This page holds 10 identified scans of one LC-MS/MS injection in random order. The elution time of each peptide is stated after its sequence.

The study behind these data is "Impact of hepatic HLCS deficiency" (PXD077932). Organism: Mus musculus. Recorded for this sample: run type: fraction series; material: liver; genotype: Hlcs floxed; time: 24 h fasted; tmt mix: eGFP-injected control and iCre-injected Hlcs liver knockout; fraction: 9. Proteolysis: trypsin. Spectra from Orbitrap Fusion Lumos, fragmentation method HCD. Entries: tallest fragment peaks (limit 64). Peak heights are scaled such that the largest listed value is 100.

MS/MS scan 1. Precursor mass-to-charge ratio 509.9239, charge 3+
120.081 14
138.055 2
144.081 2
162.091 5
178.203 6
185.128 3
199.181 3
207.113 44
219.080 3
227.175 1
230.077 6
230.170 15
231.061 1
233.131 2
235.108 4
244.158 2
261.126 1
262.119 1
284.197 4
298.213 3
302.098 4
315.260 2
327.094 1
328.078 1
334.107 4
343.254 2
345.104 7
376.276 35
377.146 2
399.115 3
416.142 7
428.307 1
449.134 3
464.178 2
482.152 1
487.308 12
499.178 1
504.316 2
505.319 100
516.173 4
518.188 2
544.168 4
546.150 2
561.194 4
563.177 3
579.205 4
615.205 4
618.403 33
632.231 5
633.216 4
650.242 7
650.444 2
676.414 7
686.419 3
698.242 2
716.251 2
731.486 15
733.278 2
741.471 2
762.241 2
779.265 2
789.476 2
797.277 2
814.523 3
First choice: SFNDDAM[+15.9949]LIEK[+229.1629] (99%)
Identified fragments:
120.081 14 imm(F)
138.055 2 n/a
144.081 2 n/a
162.091 5 n/a
178.203 6 n/a
185.128 3 n/a
199.181 3 int. LI-CO
207.113 44 a2
219.080 3 int. AM[+15.9949]
227.175 1 int. LI
230.077 6 int. ND
230.170 15 whole tag
231.061 1 int. DD
233.131 2 int. M[+15.9949]L-CO
235.108 4 b2
244.158 2 y2-H2O++
261.126 1 int. M[+15.9949]L
262.119 1 int. FN
284.197 4 n/a
298.213 3 n/a
302.098 4 int. DDA
315.260 2 n/a
327.094 1 n/a
328.078 1 n/a
334.107 4 int. DAM[+15.9949]
343.254 2 n/a
345.104 7 int. NDD
376.276 35 y1
377.146 2 int. FND
399.115 3 n/a
416.142 7 int. NDDA
428.307 1 n/a
449.134 3 int. DDAM[+15.9949]
464.178 2 b4
482.152 1 n/a
487.308 12 y2-H2O
499.178 1 n/a
504.316 2 n/a
505.319 100 y2
516.173 4 n/a
518.188 2 n/a
544.168 4 n/a
546.150 2 n/a
561.194 4 b5-H2O
563.177 3 n/a
579.205 4 b5
615.205 4 n/a
618.403 33 y3
632.231 5 b6-H2O
633.216 4 b6-NH3
650.242 7 b6
650.444 2 n/a
676.414 7 n/a
686.419 3 n/a
698.242 2 n/a
716.251 2 n/a
731.486 15 y4
733.278 2 b7-CH4SO
741.471 2 n/a
762.241 2 n/a
779.265 2 b7-H2O
789.476 2 n/a
797.277 2 b7
814.523 3 y5-CH4SO
tR = 54.0 min

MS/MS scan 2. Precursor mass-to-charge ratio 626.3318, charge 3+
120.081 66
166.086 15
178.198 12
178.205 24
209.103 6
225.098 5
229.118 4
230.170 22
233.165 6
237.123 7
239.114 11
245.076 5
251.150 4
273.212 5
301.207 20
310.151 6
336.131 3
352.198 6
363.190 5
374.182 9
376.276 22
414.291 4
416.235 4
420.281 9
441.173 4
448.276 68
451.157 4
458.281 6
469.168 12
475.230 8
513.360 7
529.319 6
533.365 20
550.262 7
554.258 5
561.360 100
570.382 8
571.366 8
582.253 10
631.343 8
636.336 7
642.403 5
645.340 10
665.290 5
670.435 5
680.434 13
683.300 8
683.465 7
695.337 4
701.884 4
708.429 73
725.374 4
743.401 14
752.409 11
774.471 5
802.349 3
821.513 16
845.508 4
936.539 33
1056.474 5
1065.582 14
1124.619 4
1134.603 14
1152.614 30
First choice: [+229.1629]-AFIFIDESHITHAF (99%)
Identified fragments:
120.081 66 imm(F)
166.086 15 y1
178.198 12 n/a
178.205 24 n/a
209.103 6 int. HA
225.098 5 int. SH
229.118 4 int. ID
230.170 22 whole tag
233.165 6 n/a
237.123 7 y2
239.114 11 int. TH
245.076 5 int. DE
251.150 4 int. HI
273.212 5 a1
301.207 20 b1
310.151 6 int. THA
336.131 3 n/a
352.198 6 int. HIT
363.190 5 y6++
374.182 9 y3
376.276 22 n/a
414.291 4 n/a
416.235 4 n/a
420.281 9 a2
441.173 4 n/a
448.276 68 b2
451.157 4 n/a
458.281 6 n/a
469.168 12 int. DESH
475.230 8 y4
513.360 7 n/a
529.319 6 n/a
533.365 20 a3
550.262 7 n/a
554.258 5 n/a
561.360 100 b3
570.382 8 n/a
571.366 8 n/a
582.253 10 n/a
631.343 8 n/a
636.336 7 b9-H2O++
642.403 5 n/a
645.340 10 b9++
665.290 5 n/a
670.435 5 n/a
680.434 13 a4
683.300 8 n/a
683.465 7 n/a
695.337 4 n/a
701.884 4 b10++
708.429 73 b4
725.374 4 y6
743.401 14 b11-H2O++
752.409 11 b11++
774.471 5 n/a
802.349 3 n/a
821.513 16 b5
845.508 4 n/a
936.539 33 b6
1056.474 5 y9
1065.582 14 b7
1124.619 4 a8
1134.603 14 b8-H2O
1152.614 30 b8
tR = 69.6 min

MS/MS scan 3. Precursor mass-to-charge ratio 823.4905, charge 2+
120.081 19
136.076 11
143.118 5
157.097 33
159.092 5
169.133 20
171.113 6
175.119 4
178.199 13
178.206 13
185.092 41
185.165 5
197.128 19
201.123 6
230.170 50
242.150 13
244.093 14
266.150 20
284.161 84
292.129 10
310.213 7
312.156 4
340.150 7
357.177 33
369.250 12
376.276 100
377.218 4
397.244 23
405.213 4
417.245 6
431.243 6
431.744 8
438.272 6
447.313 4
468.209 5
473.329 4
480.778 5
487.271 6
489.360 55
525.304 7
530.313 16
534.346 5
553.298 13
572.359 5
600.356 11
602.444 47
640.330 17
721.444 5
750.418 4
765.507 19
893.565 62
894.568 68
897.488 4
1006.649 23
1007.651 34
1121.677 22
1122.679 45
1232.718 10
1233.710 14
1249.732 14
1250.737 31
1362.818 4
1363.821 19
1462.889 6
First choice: SPVLQDIAGYLLK[+229.1629] (99%)
Identified fragments:
120.081 19 n/a
136.076 11 imm(Y)
143.118 5 n/a
157.097 33 a2
159.092 5 n/a
169.133 20 int. PV-CO
171.113 6 n/a
175.119 4 n/a
178.199 13 n/a
178.206 13 n/a
185.092 41 b2
185.165 5 n/a
197.128 19 int. PV
201.123 6 n/a
230.170 50 whole tag
242.150 13 int. LQ
244.093 14 int. QD
266.150 20 b3-H2O
284.161 84 b3
292.129 10 int. AGY
310.213 7 int. PVL
312.156 4 n/a
340.150 7 n/a
357.177 33 int. LQD
369.250 12 a4
376.276 100 y1
377.218 4 n/a
397.244 23 b4
405.213 4 int. IAGY
417.245 6 n/a
431.243 6 n/a
431.744 8 n/a
438.272 6 int. PVLQ
447.313 4 n/a
468.209 5 n/a
473.329 4 n/a
480.778 5 n/a
487.271 6 n/a
489.360 55 y2
525.304 7 b5
530.313 16 n/a
534.346 5 n/a
553.298 13 int. PVLQD
572.359 5 n/a
600.356 11 n/a
602.444 47 y3
640.330 17 b6
721.444 5 n/a
750.418 4 n/a
765.507 19 y4
893.565 62 y6
894.568 68 y6 M+1
897.488 4 n/a
1006.649 23 y7
1007.651 34 n/a
1121.677 22 y8
1122.679 45 n/a
1232.718 10 y9-NH3
1233.710 14 y9-NH3 M+1
1249.732 14 y9
1250.737 31 n/a
1362.818 4 y10
1363.821 19 n/a
1462.889 6 n/a
tR = 75.4 min

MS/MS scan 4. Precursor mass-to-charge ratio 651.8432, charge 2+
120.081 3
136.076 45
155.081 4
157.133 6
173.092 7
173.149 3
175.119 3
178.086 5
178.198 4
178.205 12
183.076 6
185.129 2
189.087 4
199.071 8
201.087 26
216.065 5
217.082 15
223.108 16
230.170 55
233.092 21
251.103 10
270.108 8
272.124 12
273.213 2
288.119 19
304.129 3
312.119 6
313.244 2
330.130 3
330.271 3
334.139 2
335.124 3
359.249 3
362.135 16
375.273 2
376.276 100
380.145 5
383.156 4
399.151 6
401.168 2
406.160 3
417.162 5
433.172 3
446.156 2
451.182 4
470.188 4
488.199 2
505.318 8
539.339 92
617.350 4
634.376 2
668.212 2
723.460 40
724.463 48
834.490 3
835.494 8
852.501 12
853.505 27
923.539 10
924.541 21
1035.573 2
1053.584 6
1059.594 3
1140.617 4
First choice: YSEAEALYK[+229.1629] (99%)
Identified fragments:
120.081 3 n/a
136.076 45 imm(Y)
155.081 4 n/a
157.133 6 int. AL-CO
173.092 7 int. EA-CO
173.149 3 n/a
175.119 3 n/a
178.086 5 n/a
178.198 4 n/a
178.205 12 n/a
183.076 6 int. EA-H2O
185.129 2 int. AL
189.087 4 int. SE-CO
199.071 8 int. SE-H2O
201.087 26 int. EA
216.065 5 n/a
217.082 15 int. SE
223.108 16 a2
230.170 55 whole tag
233.092 21 b2-H2O
251.103 10 b2
270.108 8 int. SEA-H2O
272.124 12 int. AEA
273.213 2 n/a
288.119 19 int. SEA
304.129 3 n/a
312.119 6 int. EAE-H2O
313.244 2 n/a
330.130 3 int. EAE
330.271 3 n/a
334.139 2 n/a
335.124 3 n/a
359.249 3 y1-NH3
362.135 16 b3-H2O
375.273 2 n/a
376.276 100 y1
380.145 5 b3
383.156 4 n/a
399.151 6 n/a
401.168 2 int. EAEA
406.160 3 n/a
417.162 5 int. SEAE
433.172 3 b4-H2O
446.156 2 n/a
451.182 4 b4
470.188 4 n/a
488.199 2 n/a
505.318 8 n/a
539.339 92 y2
617.350 4 n/a
634.376 2 n/a
668.212 2 n/a
723.460 40 y4
724.463 48 n/a
834.490 3 y5-H2O
835.494 8 n/a
852.501 12 y5
853.505 27 n/a
923.539 10 y6
924.541 21 n/a
1035.573 2 n/a
1053.584 6 n/a
1059.594 3 n/a
1140.617 4 n/a
tR = 42.4 min

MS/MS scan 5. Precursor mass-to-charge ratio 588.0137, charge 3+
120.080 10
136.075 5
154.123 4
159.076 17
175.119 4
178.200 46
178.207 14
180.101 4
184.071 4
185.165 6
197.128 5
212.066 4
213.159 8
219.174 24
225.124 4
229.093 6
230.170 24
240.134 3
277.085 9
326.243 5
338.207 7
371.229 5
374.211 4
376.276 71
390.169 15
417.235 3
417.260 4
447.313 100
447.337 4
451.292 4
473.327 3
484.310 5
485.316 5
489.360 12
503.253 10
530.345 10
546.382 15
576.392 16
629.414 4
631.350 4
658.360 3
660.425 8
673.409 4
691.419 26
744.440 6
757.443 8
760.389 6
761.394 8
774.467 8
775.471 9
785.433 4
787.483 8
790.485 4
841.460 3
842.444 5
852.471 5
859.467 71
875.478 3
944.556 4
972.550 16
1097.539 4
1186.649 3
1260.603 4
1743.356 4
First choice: RLFLVDDLVDSLK[+229.1629] (99%)
Identified fragments:
120.080 10 imm(F)
136.075 5 n/a
154.123 4 n/a
159.076 17 n/a
175.119 4 n/a
178.200 46 n/a
178.207 14 n/a
180.101 4 n/a
184.071 4 n/a
185.165 6 n/a
197.128 5 n/a
212.066 4 n/a
213.159 8 n/a
219.174 24 n/a
225.124 4 n/a
229.093 6 n/a
230.170 24 whole tag
240.134 3 n/a
277.085 9 n/a
326.243 5 n/a
338.207 7 n/a
371.229 5 n/a
374.211 4 n/a
376.276 71 y1
390.169 15 n/a
417.235 3 n/a
417.260 4 b3
447.313 100 n/a
447.337 4 n/a
451.292 4 n/a
473.327 3 n/a
484.310 5 n/a
485.316 5 n/a
489.360 12 y2
503.253 10 n/a
530.345 10 b4
546.382 15 n/a
576.392 16 y3
629.414 4 b5
631.350 4 n/a
658.360 3 n/a
660.425 8 n/a
673.409 4 y4-H2O
691.419 26 y4
744.440 6 b6
757.443 8 n/a
760.389 6 n/a
761.394 8 n/a
774.467 8 n/a
775.471 9 n/a
785.433 4 n/a
787.483 8 n/a
790.485 4 y5
841.460 3 b7-H2O
842.444 5 b7-NH3
852.471 5 n/a
859.467 71 b7
875.478 3 n/a
944.556 4 a8
972.550 16 b8
1097.539 4 n/a
1186.649 3 b10
1260.603 4 n/a
1743.356 4 n/a
tR = 75.3 min

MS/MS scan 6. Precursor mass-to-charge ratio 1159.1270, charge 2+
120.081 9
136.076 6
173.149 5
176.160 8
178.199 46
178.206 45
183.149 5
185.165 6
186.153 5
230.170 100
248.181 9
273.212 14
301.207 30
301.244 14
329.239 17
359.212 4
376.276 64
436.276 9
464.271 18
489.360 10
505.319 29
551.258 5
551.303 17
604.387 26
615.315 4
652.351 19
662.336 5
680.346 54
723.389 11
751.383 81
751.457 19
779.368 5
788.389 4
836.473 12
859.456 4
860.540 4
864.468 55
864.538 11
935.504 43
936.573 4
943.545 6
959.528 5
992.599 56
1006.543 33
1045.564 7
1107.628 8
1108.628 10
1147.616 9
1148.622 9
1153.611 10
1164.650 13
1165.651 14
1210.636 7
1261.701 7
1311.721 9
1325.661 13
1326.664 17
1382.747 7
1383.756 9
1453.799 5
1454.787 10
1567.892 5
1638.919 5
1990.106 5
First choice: [+229.1629]-AYSEALAAFGN[+0.9840]GALFVEK[+229.1629] (99%)
Identified fragments:
120.081 9 imm(F)
136.076 6 imm(Y)
173.149 5 n/a
176.160 8 n/a
178.199 46 n/a
178.206 45 n/a
183.149 5 n/a
185.165 6 n/a
186.153 5 n/a
230.170 100 whole tag
248.181 9 n/a
273.212 14 a1
301.207 30 b1
301.244 14 n/a
329.239 17 n/a
359.212 4 n/a
376.276 64 y1
436.276 9 a2
464.271 18 b2
489.360 10 n/a
505.319 29 y2
551.258 5 n/a
551.303 17 b3
604.387 26 y3
615.315 4 n/a
652.351 19 a4
662.336 5 b4-H2O
680.346 54 b4
723.389 11 a5
751.383 81 b5
751.457 19 y4
779.368 5 n/a
788.389 4 n/a
836.473 12 a6
859.456 4 n/a
860.540 4 n/a
864.468 55 b6
864.538 11 y5
935.504 43 b7
936.573 4 n/a
943.545 6 n/a
959.528 5 n/a
992.599 56 y7
1006.543 33 b8
1045.564 7 n/a
1107.628 8 y8
1108.628 10 y8 M+1
1147.616 9 y9-NH3
1148.622 9 y9-NH3 M+1
1153.611 10 b9
1164.650 13 y9
1165.651 14 y9 M+1
1210.636 7 b10
1261.701 7 n/a
1311.721 9 y10
1325.661 13 b11
1326.664 17 b11 M+1
1382.747 7 y11
1383.756 9 y11 M+1
1453.799 5 y12
1454.787 10 n/a
1567.892 5 n/a
1638.919 5 n/a
1990.106 5 n/a
tR = 73.4 min

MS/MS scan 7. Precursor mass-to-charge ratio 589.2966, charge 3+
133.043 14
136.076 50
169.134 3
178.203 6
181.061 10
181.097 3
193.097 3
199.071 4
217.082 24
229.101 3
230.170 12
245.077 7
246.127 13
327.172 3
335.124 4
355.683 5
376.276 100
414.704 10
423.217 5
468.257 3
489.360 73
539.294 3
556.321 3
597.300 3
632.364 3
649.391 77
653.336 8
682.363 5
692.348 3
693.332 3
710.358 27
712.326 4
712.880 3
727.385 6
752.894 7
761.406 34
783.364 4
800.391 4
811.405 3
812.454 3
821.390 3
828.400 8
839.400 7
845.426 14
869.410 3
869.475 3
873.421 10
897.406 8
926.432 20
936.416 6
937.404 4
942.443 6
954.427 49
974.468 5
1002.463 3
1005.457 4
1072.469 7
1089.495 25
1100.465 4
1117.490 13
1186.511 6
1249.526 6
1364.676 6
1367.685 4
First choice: DEPVRDANGYC[+57.0215]IK[+229.1629] (99%)
Identified fragments:
133.043 14 imm(C(cam))
136.076 50 imm(Y)
169.134 3 n/a
178.203 6 n/a
181.061 10 n/a
181.097 3 n/a
193.097 3 n/a
199.071 4 n/a
217.082 24 a2
229.101 3 n/a
230.170 12 whole tag
245.077 7 b2
246.127 13 n/a
327.172 3 n/a
335.124 4 n/a
355.683 5 n/a
376.276 100 y1
414.704 10 n/a
423.217 5 n/a
468.257 3 int. PVRD
489.360 73 y2
539.294 3 int. PVRDA
556.321 3 n/a
597.300 3 b5
632.364 3 y3-NH3
649.391 77 y3
653.336 8 int. PVRDAN
682.363 5 n/a
692.348 3 n/a
693.332 3 n/a
710.358 27 n/a
712.326 4 b6
712.880 3 y10++
727.385 6 n/a
752.894 7 y11-NH3++
761.406 34 y11++
783.364 4 b7
800.391 4 n/a
811.405 3 n/a
812.454 3 y4
821.390 3 n/a
828.400 8 n/a
839.400 7 n/a
845.426 14 n/a
869.410 3 a8
869.475 3 y5
873.421 10 n/a
897.406 8 b8
926.432 20 a9
936.416 6 b9-H2O
937.404 4 b9-NH3
942.443 6 n/a
954.427 49 b9
974.468 5 n/a
1002.463 3 n/a
1005.457 4 n/a
1072.469 7 n/a
1089.495 25 a10
1100.465 4 b10-NH3
1117.490 13 b10
1186.511 6 n/a
1249.526 6 n/a
1364.676 6 n/a
1367.685 4 n/a
tR = 37.6 min

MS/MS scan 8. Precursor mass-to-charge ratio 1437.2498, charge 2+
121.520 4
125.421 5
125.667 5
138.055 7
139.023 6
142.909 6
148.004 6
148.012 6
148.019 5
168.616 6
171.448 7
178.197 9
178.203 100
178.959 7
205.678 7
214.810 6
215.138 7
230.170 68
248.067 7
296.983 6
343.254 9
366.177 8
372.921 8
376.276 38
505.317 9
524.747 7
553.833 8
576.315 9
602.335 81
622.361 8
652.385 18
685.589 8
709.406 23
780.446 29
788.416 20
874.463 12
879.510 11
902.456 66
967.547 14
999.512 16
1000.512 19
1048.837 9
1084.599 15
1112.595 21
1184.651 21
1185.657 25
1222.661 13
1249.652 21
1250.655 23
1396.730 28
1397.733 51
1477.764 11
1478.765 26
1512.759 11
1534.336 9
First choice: [+229.1629]-LSGDWNPLHIDPDFASVAGFEK[+229.1629] (99%)
Identified fragments:
121.520 4 n/a
125.421 5 n/a
125.667 5 n/a
138.055 7 n/a
139.023 6 n/a
142.909 6 n/a
148.004 6 n/a
148.012 6 n/a
148.019 5 n/a
168.616 6 n/a
171.448 7 n/a
178.197 9 n/a
178.203 100 n/a
178.959 7 n/a
205.678 7 n/a
214.810 6 n/a
215.138 7 n/a
230.170 68 whole tag
248.067 7 n/a
296.983 6 n/a
343.254 9 b1
366.177 8 int. HID
372.921 8 n/a
376.276 38 y1
505.317 9 y2
524.747 7 n/a
553.833 8 n/a
576.315 9 int. PLHID
602.335 81 b4
622.361 8 n/a
652.385 18 y3
685.589 8 n/a
709.406 23 y4
780.446 29 y5
788.416 20 b5
874.463 12 a6
879.510 11 y6
902.456 66 b6
967.547 14 n/a
999.512 16 b7
1000.512 19 b7 M+1
1048.837 9 n/a
1084.599 15 a8
1112.595 21 b8
1184.651 21 y9
1185.657 25 y9 M+1
1222.661 13 n/a
1249.652 21 b9
1250.655 23 b9 M+1
1396.730 28 y11
1397.733 51 n/a
1477.764 11 b11
1478.765 26 n/a
1512.759 11 n/a
1534.336 9 n/a
tR = 75.1 min

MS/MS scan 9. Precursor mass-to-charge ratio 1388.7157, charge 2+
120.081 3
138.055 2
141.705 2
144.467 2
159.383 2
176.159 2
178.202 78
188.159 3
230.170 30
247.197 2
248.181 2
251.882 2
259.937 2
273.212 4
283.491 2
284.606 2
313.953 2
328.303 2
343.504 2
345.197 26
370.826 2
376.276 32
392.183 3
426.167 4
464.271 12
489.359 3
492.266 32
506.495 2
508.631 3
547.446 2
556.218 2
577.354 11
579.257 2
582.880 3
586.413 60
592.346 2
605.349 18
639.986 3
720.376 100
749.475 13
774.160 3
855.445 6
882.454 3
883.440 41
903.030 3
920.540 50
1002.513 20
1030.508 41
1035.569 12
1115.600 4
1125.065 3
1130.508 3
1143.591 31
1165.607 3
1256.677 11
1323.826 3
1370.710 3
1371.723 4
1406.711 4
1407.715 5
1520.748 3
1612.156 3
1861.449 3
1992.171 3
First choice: [+229.1629]-DFIDYFLINGGQEN[+0.9840]GNYPLK[+229.1629] (99%)
Identified fragments:
120.081 3 imm(F)
138.055 2 n/a
141.705 2 n/a
144.467 2 n/a
159.383 2 n/a
176.159 2 n/a
178.202 78 n/a
188.159 3 n/a
230.170 30 whole tag
247.197 2 n/a
248.181 2 n/a
251.882 2 n/a
259.937 2 n/a
273.212 4 n/a
283.491 2 n/a
284.606 2 n/a
313.953 2 n/a
328.303 2 n/a
343.504 2 n/a
345.197 26 b1
370.826 2 n/a
376.276 32 y1
392.183 3 int. IDY
426.167 4 int. DYF
464.271 12 a2
489.359 3 y2
492.266 32 b2
506.495 2 n/a
508.631 3 n/a
547.446 2 n/a
556.218 2 n/a
577.354 11 a3
579.257 2 n/a
582.880 3 n/a
586.413 60 y3
592.346 2 n/a
605.349 18 b3
639.986 3 n/a
720.376 100 b4
749.475 13 y4
774.160 3 n/a
855.445 6 a5
882.454 3 n/a
883.440 41 b5
903.030 3 n/a
920.540 50 y6
1002.513 20 a6
1030.508 41 b6
1035.569 12 y7
1115.600 4 a7
1125.065 3 n/a
1130.508 3 n/a
1143.591 31 b7
1165.607 3 n/a
1256.677 11 b8
1323.826 3 n/a
1370.710 3 b9
1371.723 4 b9 M+1
1406.711 4 y11
1407.715 5 y11 M+1
1520.748 3 y12
1612.156 3 n/a
1861.449 3 n/a
1992.171 3 n/a
tR = 78.5 min

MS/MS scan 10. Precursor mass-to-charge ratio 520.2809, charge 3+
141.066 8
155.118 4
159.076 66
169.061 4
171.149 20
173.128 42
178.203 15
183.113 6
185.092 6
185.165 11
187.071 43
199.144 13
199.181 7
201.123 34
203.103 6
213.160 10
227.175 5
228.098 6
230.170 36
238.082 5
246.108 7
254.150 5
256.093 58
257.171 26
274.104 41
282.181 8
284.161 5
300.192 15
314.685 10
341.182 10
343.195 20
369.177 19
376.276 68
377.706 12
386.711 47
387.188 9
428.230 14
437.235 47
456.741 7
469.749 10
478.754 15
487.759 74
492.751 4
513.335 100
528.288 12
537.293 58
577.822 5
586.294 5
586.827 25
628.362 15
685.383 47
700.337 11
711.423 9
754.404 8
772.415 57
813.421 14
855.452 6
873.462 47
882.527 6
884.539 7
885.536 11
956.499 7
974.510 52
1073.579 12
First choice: DASLVVTTSGDHK[+229.1629] (99%)
Identified fragments:
141.066 8 n/a
155.118 4 n/a
159.076 66 a2
169.061 4 b2-H2O
171.149 20 int. VV-CO
173.128 42 int. SL-CO
178.203 15 n/a
183.113 6 int. SL-H2O
185.092 6 int. TT-H2O
185.165 11 int. LV-CO
187.071 43 b2
199.144 13 int. VV
199.181 7 n/a
201.123 34 int. SL
203.103 6 int. TT
213.160 10 int. LV
227.175 5 n/a
228.098 6 n/a
230.170 36 whole tag
238.082 5 n/a
246.108 7 a3
254.150 5 n/a
256.093 58 b3-H2O
257.171 26 y2++
274.104 41 b3
282.181 8 int. SLV-H2O
284.161 5 n/a
300.192 15 int. SLV
314.685 10 y3++
341.182 10 n/a
343.195 20 y4++
369.177 19 b4-H2O
376.276 68 y1
377.706 12 y5-H2O++
386.711 47 y5++
387.188 9 b4
428.230 14 y6-H2O++
437.235 47 y6++
456.741 7 n/a
469.749 10 n/a
478.754 15 y7-H2O++
487.759 74 y7++
492.751 4 n/a
513.335 100 y2
528.288 12 y8-H2O++
537.293 58 y8++
577.822 5 y9-H2O++
586.294 5 n/a
586.827 25 y9++
628.362 15 y3
685.383 47 y4
700.337 11 n/a
711.423 9 n/a
754.404 8 y5-H2O
772.415 57 y5
813.421 14 n/a
855.452 6 y6-H2O
873.462 47 y6
882.527 6 n/a
884.539 7 n/a
885.536 11 n/a
956.499 7 y7-H2O
974.510 52 y7
1073.579 12 y8
tR = 34.6 min